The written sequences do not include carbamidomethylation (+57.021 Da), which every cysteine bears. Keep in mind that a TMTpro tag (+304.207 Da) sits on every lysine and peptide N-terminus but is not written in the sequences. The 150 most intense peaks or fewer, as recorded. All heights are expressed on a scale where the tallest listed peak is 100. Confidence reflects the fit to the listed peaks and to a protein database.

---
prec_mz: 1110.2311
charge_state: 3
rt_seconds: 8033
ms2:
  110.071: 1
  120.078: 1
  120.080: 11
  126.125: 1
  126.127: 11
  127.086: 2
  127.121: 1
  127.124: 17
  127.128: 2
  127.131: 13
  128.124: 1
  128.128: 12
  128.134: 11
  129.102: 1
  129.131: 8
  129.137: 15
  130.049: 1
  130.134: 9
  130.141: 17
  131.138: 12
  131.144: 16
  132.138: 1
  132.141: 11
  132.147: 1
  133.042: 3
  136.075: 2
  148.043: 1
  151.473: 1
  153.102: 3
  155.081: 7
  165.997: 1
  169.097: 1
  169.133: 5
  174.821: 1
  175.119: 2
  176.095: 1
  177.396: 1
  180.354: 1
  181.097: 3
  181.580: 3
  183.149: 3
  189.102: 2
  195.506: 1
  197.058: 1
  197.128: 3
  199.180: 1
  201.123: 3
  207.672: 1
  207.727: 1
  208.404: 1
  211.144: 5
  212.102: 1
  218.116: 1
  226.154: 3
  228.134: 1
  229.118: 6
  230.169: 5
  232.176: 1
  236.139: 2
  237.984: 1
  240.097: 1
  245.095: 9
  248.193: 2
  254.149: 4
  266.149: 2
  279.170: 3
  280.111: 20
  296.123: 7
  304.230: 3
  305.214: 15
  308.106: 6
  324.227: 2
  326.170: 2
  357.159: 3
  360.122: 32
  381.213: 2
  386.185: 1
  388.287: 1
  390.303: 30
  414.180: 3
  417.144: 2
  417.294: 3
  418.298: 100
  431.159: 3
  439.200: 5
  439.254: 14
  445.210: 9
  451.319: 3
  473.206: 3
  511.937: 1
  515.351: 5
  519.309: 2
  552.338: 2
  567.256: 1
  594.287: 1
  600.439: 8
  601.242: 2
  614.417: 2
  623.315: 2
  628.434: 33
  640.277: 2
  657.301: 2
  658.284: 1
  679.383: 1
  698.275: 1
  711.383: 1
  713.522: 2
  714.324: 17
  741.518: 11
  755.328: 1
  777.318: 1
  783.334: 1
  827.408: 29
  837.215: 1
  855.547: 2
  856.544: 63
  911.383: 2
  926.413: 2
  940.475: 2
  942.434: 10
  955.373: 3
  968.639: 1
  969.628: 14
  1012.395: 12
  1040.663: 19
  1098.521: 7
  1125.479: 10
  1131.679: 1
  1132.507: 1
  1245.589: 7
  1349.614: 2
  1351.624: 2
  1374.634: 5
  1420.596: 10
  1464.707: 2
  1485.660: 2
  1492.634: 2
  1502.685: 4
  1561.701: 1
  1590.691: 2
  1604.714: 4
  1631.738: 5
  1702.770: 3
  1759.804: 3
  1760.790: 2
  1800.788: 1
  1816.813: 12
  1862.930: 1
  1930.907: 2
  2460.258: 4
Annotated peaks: no assignments
Putative IDs: no reliable match

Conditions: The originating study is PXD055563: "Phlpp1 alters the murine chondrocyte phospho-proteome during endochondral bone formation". Source species: Mus musculus. Experimental condition: material: chondrocytes; extract: total protein (unenriched); fraction: 05. The digest was prepared with trypsin. The measurements were made on Orbitrap Fusion Lumos.